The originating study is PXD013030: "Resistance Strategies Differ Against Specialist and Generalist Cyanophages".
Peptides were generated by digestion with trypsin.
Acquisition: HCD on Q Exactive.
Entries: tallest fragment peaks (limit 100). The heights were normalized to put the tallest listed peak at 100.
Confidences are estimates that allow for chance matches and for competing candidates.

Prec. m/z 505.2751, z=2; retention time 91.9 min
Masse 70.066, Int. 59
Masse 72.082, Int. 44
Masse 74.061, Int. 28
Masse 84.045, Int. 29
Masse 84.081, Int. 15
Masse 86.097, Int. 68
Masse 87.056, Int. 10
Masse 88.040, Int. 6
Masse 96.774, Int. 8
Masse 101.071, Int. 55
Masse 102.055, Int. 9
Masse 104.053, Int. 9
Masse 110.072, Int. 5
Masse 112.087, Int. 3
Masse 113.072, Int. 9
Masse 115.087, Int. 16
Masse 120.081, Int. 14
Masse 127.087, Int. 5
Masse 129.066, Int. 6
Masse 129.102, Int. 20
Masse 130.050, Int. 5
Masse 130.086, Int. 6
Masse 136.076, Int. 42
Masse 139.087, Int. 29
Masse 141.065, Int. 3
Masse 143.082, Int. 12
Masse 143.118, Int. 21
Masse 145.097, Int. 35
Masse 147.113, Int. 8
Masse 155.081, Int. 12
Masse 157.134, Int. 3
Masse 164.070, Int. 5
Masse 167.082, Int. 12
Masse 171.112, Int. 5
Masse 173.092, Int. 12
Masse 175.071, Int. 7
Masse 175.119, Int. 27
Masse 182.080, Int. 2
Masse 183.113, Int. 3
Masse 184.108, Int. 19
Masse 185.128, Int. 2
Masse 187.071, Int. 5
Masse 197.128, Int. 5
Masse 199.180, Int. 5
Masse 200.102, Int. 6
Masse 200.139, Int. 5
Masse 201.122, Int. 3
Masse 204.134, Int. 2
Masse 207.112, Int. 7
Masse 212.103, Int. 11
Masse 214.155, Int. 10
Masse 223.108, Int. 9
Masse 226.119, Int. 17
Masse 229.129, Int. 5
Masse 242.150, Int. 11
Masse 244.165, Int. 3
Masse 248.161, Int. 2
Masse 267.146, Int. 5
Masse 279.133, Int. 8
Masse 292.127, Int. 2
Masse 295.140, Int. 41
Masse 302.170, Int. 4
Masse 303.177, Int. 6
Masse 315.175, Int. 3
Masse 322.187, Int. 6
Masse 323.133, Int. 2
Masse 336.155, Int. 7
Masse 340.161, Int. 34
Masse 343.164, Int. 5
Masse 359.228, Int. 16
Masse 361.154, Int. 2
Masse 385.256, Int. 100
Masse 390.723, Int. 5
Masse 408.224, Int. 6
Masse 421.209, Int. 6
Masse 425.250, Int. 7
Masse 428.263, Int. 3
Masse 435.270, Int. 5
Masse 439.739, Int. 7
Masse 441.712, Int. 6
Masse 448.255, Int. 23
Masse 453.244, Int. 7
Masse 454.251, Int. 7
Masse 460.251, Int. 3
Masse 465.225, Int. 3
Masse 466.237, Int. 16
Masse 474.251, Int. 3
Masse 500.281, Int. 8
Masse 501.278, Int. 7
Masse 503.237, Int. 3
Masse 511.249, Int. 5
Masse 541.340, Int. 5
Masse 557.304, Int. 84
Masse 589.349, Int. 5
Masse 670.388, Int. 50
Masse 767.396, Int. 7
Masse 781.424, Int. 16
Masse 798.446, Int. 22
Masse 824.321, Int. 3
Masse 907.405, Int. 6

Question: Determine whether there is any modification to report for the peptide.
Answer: Reportable modification: yes; carbamidomethylation on the N-terminus.

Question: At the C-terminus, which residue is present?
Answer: R (arginine).

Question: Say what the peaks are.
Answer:
m/z 175.119: y1 +R
m/z 385.256: y3 +PI
m/z 500.281: y4 +D
m/z 557.304: y5 +G
m/z 670.388: y6 +I
m/z 798.446: y7 +Q
m/z 448.255: y8 2+ +P
m/z 212.103: b2 +(+57.02)-GP
m/z 340.161: b3 +Q
m/z 453.244: b4 +I
m/z 781.424: y7-NH3
m/z 390.723: y7-H2O 2+
m/z 439.739: y8-NH3 2+
m/z 323.133: b3-NH3
m/z 87.056: a1
m/z 184.108: a2
m/z 425.250: a4
m/z 143.118: internal IG-CO
m/z 171.112: internal IG
m/z 214.155: internal QI-CO
m/z 226.119: internal PQ
m/z 242.150: internal QI
m/z 511.249: internal PQIGD
m/z 70.066: immonium P
m/z 84.045: immonium Q-NH3
m/z 86.097: immonium L/I
m/z 88.040: immonium D
m/z 101.071: immonium Q
m/z 112.087: immonium R-NH3

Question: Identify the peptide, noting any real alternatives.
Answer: (+57.02)-GPQIGDPIR
Estimated confidence: strong, 85%

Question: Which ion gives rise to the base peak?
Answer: m/z 385.256 is y3: the last 3 residues (PIR), charge 1+.

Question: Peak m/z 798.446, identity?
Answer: m/z 798.446: y7, the last 7 residues (QIGDPIR), charge 1+.

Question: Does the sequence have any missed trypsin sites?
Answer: No, none.

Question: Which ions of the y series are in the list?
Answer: y1, y3, y4, y5, y6, y7 and y8.